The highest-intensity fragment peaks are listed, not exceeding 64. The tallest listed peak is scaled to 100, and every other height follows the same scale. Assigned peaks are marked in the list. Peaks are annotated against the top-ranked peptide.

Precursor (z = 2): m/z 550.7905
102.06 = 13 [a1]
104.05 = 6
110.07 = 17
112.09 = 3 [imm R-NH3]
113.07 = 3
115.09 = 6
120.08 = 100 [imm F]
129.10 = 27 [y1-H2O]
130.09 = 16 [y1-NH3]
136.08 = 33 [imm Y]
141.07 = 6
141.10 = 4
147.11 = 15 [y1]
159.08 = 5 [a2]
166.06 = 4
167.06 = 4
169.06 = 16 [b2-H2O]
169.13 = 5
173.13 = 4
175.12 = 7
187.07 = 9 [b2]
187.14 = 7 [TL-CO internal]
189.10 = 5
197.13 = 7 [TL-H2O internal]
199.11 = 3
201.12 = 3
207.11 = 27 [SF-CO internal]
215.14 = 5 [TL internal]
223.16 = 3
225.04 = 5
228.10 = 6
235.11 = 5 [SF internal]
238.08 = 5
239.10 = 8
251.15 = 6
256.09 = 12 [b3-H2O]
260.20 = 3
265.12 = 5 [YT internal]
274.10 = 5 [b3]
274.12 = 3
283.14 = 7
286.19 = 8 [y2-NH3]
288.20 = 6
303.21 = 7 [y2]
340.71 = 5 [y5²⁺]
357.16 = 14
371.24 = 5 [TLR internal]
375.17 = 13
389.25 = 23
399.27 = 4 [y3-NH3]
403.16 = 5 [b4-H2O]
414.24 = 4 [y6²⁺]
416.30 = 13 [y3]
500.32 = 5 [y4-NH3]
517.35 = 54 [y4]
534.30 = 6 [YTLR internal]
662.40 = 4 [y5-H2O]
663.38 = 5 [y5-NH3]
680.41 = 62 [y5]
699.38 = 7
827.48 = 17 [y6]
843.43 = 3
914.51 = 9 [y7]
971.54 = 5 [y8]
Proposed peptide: EGSFYTLRK (0.99)
Mods: none | Error: +0.2 ppm | Explained intensity: 74% | Backbone bonds with an ion: 8 of 8 | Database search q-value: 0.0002

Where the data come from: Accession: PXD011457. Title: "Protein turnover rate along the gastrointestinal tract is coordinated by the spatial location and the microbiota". The sample is from Mus musculus. The study measures protein turnover and expression of intestinal epithelial cell proteins in mice by in vivo stable isotope labelling over time. Five intestinal segments are compared, and germ-free mice are compared with conventionally raised mice. Sample details: fraction: SAX fraction pH 11. Proteolysis was carried out with trypsin. Peptides were fragmented with HCD.